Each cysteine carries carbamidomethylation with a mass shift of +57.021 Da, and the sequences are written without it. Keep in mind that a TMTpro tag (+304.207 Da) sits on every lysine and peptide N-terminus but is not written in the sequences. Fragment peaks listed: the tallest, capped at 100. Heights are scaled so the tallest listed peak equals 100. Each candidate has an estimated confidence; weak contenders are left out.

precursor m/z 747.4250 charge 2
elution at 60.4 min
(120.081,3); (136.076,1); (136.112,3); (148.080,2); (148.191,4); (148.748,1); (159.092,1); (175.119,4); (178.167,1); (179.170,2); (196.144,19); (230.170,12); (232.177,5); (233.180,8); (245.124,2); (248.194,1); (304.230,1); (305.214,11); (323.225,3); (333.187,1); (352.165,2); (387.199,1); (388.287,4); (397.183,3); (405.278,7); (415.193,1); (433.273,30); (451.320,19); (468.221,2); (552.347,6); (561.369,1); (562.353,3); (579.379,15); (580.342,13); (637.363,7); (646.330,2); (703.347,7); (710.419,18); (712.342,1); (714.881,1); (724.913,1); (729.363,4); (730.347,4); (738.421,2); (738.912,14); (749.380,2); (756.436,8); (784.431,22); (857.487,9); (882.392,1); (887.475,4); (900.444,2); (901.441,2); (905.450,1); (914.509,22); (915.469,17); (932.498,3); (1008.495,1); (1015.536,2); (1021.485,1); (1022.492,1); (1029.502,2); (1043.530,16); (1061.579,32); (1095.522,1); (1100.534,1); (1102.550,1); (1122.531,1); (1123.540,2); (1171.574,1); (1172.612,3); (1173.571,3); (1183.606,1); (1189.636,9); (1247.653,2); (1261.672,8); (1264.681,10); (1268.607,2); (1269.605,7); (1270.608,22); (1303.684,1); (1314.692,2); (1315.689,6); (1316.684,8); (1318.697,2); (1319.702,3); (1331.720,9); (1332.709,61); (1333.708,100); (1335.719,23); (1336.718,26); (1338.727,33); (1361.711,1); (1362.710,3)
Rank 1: QFGFMQK, secure
PTMs: only the fixed ones; Chemical formula: C57[13C]14H110N12[15N]4O16S; Calculated monoisotopic mass: 1492.8358 Da; Matched intensity: 38%; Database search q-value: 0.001; Protein: Inositol 1,4,5-trisphosphate-gated calcium channel ITPR1 (Itpr1, P11881); Precursor neutral mass: 1492.835 Da; Order taken from the database: none
Assignments: 120.08 -> Imm-F, 305.21 -> intact tag, 352.17 -> int(FGF), 405.28 -> a1, 433.27 -> b1, 451.32 -> y1, 552.35 -> a2, 561.37 -> y2-H2O, 562.35 -> y2-NH3, 579.38 -> y2, 580.34 -> b2, 637.36 -> b3, 710.42 -> y3, 738.42 -> p-H2O 2+, 738.91 -> p-NH3 2+, 756.44 -> a4, 784.43 -> b4, 857.49 -> y4, 887.48 -> a5, 914.51 -> y5, 915.47 -> b5, 1015.54 -> a6, 1043.53 -> b6, 1061.58 -> y6

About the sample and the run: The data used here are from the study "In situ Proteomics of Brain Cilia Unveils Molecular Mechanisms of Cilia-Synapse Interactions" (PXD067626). The specimen is from Mus musculus. The sample: extract: streptavidin-enriched biotinylated proteins; fraction: fraction 11. Protein digestion was performed with trypsin. Note that fragmentation was by HCD.